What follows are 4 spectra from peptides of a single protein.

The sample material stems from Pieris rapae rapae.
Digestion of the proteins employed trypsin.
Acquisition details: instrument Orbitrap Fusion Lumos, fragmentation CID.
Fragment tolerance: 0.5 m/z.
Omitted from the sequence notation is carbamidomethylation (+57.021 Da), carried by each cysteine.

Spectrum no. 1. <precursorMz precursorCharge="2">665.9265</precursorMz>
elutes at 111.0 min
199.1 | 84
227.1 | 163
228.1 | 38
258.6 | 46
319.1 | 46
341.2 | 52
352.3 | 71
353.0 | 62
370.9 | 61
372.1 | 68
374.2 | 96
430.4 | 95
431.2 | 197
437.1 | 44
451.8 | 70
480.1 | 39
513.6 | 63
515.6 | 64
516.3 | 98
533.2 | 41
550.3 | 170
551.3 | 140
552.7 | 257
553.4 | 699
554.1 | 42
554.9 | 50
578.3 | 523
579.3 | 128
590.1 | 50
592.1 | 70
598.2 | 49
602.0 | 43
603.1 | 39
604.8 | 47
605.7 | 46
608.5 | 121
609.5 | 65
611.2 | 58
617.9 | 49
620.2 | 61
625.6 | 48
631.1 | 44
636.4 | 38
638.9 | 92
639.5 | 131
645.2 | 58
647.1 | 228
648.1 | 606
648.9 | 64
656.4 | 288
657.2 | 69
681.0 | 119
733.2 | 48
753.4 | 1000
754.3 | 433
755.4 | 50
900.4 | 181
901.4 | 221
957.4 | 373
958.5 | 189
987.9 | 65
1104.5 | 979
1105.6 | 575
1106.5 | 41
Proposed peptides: {"LLFGFPLIVIAK": "very high, 99%"}
Peaks accounted for:
* 199.1 = a2
* 227.1 = b2
* 374.2 = b3
* 430.4 = y4
* 431.2 = b4
* 550.3 = a5
* 552.7 = y10++
* 578.3 = b5
* 579.3 = b5 13C
* 656.4 = y6
* 753.4 = y7
* 754.3 = y7 13C
* 900.4 = y8
* 901.4 = b8
* 957.4 = y9
* 958.5 = y9 13C
* 1104.5 = y10
* 1105.6 = y10 13C

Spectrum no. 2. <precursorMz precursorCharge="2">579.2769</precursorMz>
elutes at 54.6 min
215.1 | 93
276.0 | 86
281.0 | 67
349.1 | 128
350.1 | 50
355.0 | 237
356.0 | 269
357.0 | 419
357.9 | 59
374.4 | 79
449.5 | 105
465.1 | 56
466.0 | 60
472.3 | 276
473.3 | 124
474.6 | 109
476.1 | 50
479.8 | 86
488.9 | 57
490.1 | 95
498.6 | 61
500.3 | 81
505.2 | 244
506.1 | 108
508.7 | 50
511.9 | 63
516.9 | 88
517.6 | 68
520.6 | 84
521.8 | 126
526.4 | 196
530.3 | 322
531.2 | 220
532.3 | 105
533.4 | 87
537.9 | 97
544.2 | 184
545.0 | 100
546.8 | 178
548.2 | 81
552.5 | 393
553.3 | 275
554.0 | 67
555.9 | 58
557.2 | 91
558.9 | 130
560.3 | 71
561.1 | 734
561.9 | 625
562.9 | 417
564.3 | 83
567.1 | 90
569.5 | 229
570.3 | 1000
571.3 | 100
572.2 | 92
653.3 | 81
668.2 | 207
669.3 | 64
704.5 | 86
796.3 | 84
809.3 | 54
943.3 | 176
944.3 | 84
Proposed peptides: {"VDFQYGVDSK": "very high, 99%"}
Peaks accounted for:
* 215.1 = b2
* 349.1 = y3
* 472.3 = y8++ or b4-H2O
* 490.1 = b4
* 505.2 = y5
* 506.1 = y5 13C
* 570.3 = precursor-H2O++
* 653.3 = b5
* 668.2 = y6
* 669.3 = y6 13C
* 796.3 = y7
* 809.3 = b7
* 943.3 = y8
* 944.3 = y8 13C

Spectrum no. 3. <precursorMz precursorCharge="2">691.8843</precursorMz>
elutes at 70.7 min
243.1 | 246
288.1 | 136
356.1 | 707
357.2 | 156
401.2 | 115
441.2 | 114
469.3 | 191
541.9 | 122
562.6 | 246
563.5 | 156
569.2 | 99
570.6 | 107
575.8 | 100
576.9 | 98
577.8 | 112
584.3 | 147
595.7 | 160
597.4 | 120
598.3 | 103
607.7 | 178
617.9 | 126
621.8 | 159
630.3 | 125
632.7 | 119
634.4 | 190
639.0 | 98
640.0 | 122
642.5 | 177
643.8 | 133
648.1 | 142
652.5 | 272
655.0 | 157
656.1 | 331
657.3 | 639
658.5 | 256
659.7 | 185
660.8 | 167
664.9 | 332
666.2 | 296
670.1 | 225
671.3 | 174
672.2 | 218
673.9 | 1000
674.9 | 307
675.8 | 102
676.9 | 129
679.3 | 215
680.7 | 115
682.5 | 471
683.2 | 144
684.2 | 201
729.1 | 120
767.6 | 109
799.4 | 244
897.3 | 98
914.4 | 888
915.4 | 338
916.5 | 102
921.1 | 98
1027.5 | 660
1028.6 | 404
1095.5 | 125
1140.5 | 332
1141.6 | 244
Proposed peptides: {"NQLIDDSPVIIR": "very high, 99%"}
Peaks accounted for:
* 243.1 = b2
* 288.1 = y2
* 356.1 = b3
* 357.2 = b3 13C
* 401.2 = y3
* 441.2 = a4
* 469.3 = b4
* 584.3 = b5
* 597.4 = y5
* 682.5 = precursor-H2O++
* 799.4 = y7
* 914.4 = y8
* 915.4 = y8 13C
* 1027.5 = y9
* 1028.6 = y9 13C
* 1095.5 = b10
* 1140.5 = y10
* 1141.6 = y10 13C

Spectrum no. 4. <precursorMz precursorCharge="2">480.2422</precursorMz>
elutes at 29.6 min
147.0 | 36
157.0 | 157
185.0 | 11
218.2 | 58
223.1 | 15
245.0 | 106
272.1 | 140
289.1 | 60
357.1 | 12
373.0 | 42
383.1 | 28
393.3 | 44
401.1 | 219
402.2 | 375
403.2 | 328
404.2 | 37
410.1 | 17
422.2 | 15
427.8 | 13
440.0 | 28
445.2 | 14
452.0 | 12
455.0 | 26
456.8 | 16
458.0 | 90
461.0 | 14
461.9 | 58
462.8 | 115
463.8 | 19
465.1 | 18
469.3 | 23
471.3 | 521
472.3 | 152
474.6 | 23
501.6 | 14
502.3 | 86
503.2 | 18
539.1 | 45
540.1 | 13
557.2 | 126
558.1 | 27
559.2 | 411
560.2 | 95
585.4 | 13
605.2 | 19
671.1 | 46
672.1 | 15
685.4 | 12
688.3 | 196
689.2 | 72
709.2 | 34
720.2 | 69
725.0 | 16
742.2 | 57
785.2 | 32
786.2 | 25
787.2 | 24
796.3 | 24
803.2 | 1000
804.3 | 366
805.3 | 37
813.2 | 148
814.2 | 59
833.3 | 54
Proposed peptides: {"GVDEGVNAAK": "very high, 99%"}
Peaks accounted for:
* 147.0 = y1
* 157.0 = b2
* 218.2 = y2
* 272.1 = b3
* 289.1 = y3
* 373.0 = a4
* 383.1 = b4-H2O
* 401.1 = b4
* 402.2 = y8++
* 403.2 = y4
* 404.2 = y4 13C
* 440.0 = b5-H2O
* 458.0 = b5
* 471.3 = precursor-H2O++
* 502.3 = y5
* 503.2 = y5 13C
* 539.1 = b6-H2O
* 540.1 = b6-H2O 13C
* 557.2 = b6
* 558.1 = b6 13C
* 559.2 = y6
* 560.2 = y6 13C
* 671.1 = b7
* 672.1 = b7 13C
* 688.3 = y7
* 689.2 = y7 13C
* 742.2 = b8
* 796.3 = b9-NH3
* 803.2 = y8
* 804.3 = y8 13C
* 813.2 = b9
* 814.2 = b9 13C

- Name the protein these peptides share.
  Uncharacterized protein (A0A220K8I0).

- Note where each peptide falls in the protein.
  VDFQYGVDSK (45-54), NQLIDDSPVIIR (122-133), LLFGFPLIVIAK (170-181), GVDEGVNAAK (199-208).

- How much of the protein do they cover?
  Coverage 21% (44/212 residues).